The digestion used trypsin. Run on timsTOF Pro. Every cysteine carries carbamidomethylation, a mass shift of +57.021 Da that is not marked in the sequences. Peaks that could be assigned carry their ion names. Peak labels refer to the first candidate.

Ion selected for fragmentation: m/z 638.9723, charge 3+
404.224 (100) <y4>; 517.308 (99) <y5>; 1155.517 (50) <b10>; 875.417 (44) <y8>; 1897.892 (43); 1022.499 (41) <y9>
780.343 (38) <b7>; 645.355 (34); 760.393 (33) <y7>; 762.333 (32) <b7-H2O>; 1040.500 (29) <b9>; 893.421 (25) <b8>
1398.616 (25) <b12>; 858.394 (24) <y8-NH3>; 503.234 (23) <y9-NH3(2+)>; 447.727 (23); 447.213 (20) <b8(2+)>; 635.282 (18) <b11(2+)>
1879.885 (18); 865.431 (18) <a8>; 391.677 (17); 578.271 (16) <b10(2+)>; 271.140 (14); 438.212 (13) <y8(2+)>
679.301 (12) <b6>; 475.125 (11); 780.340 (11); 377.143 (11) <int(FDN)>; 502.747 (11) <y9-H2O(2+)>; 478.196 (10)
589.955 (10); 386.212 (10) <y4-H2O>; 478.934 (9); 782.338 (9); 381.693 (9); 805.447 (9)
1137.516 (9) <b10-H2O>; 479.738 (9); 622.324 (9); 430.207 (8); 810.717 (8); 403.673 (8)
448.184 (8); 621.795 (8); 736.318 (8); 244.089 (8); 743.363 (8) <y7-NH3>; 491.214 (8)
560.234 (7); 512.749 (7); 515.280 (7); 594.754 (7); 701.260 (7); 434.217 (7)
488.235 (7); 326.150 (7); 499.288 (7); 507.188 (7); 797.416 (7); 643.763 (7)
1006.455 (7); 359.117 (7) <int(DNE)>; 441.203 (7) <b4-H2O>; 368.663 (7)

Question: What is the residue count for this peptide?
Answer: The peptide is 17 residues long.

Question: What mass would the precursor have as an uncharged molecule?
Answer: Multiplying (m/z − 1.00728) by 3 gives a neutral mass of 1913.895 Da.

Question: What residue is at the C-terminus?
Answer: R = arginine.

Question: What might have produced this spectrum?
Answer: PHSHGYTLFDNEIAASR 98%

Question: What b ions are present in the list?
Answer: b6, b7, b8, b9, b10, b11 and b12.